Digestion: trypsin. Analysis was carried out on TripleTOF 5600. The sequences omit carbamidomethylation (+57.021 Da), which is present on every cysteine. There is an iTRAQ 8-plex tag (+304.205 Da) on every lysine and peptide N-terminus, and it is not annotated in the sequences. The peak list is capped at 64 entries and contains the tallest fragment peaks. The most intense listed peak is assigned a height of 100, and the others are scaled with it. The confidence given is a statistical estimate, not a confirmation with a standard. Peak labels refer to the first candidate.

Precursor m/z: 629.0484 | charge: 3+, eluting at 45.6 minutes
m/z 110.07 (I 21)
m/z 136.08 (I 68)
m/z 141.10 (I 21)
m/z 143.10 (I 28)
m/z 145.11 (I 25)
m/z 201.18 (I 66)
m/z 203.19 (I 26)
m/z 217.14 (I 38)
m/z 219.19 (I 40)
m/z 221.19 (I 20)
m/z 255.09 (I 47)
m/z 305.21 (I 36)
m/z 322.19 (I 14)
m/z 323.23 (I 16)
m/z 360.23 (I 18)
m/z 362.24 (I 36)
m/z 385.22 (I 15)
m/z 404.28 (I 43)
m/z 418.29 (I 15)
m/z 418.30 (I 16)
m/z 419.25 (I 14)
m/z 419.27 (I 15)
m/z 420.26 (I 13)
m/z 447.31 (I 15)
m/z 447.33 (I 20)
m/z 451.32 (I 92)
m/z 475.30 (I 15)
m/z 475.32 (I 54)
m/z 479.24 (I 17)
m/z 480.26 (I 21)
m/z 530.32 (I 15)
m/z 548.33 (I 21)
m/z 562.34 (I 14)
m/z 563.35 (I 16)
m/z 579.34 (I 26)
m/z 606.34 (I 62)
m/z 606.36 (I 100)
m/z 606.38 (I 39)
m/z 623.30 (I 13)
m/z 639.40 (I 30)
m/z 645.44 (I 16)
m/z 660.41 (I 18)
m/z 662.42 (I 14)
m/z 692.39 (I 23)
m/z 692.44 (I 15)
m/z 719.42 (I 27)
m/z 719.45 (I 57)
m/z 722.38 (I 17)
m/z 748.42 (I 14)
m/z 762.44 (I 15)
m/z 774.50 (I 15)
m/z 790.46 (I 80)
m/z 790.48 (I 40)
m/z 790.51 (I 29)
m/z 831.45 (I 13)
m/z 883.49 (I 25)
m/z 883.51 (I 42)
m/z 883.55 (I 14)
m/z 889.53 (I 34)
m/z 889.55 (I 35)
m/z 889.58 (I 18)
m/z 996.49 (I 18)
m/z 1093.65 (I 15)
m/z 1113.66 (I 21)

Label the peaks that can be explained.
mz,ion
451.32,y1
639.40,y3
883.51,y5
362.24,b1
475.32,b2
606.36,b3
719.45,b4
790.48,b5
889.55,b6
385.22,y4-NH3 2+
305.21,intact tag

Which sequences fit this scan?
* GLMIAVIPFTSK - 0.99

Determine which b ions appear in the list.
b1, b2, b3, b4, b5 and b6.

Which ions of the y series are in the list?
y1, y3 and y5.

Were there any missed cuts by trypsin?
Zero missed sites.